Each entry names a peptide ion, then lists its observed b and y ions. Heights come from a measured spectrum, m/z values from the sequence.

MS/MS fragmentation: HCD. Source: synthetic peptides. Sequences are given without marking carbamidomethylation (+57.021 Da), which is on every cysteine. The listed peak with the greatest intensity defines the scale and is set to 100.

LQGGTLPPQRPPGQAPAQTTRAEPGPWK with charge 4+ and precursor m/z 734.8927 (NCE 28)
147.113   7 <y1>
242.150   16 <b2>
299.171   3 <b3>
430.245   2 <y3>
457.241   2 <b5>
570.325   1 <b6>
584.319   12 <y5>
713.362   2 <y6>
719.875   5 <y13++>
757.398   9 <y21+++>
784.399   6 <y7>
785.084   1 <b23+++>
789.749   100 <y22+++>
819.423   2 <y15++>
827.443   14 <y23+++>
861.126   2 <y24+++>
880.133   5 <y25+++>
899.140   33 <y26+++>
944.987   6 <y18++>
1135.593   8 <y21++>
1184.120   19 <y22++>
1438.744   2 <y13>

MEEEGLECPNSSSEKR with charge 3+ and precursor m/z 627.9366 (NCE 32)
175.119   27 <y1>
261.090   46 <b2>
390.133   12 <b3>
452.728   33 <y8++>
532.743   30 <y9++>
606.321   14 <y5>
682.317   16 <y12++>
693.353   15 <y6>
811.360   29 <y14++>
875.881   15 <y15++>
904.448   100 <y8>
1064.479   27 <y9>
1193.521   10 <y10>

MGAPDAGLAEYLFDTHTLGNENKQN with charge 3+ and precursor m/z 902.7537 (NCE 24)
133.061   6 <y1>
189.069   31 <b2>
260.106   55 <b3>
261.119   4 <y2>
389.214   6 <y3>
543.223   14 <b6>
628.305   9 <y11++>
713.329   6 <b8>
759.353   6 <y13++>
803.364   8 <y7>
895.906   7 <b17++>
916.448   5 <y8>
961.948   19 <y16++>
997.466   44 <y17++>
1054.008   11 <y18++>
1082.519   37 <y19++>
1118.037   27 <y20++>
1175.551   18 <y21++>
1223.571   9 <b23++>
1224.077   100 <y22++>
1255.603   5 <y11>
1259.596   4 <y23++>
1288.107   21 <y24++>
1517.698   4 <y13>

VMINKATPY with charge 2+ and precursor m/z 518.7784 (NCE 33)
182.081   12 <y1>
231.116   43 <b2>
279.134   100 <y2>
344.200   4 <b3>
380.182   15 <y3>
403.724   1 <y7++>
458.243   2 <b4>
469.244   2 <y8++>
579.314   9 <y5>
586.338   3 <b5>
657.375   9 <b6>
693.357   26 <y6>
758.423   19 <b7>
806.441   41 <y7>
937.481   10 <y8>

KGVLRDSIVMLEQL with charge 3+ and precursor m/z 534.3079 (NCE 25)
132.102   42 <y1>
260.160   16 <y2>
285.192   1 <b3>
378.722   1 <b7++>
389.203   3 <y3>
435.264   3 <b8++>
484.798   22 <b9++>
550.318   72 <b10++>
554.377   1 <b5>
606.860   100 <b11++>
633.328   1 <y5>
669.404   1 <b6>
671.382   97 <b12++>
735.411   56 <b13++>
869.520   1 <b8>
968.589   3 <b9>
1099.629   2 <b10>
1341.756   1 <b12>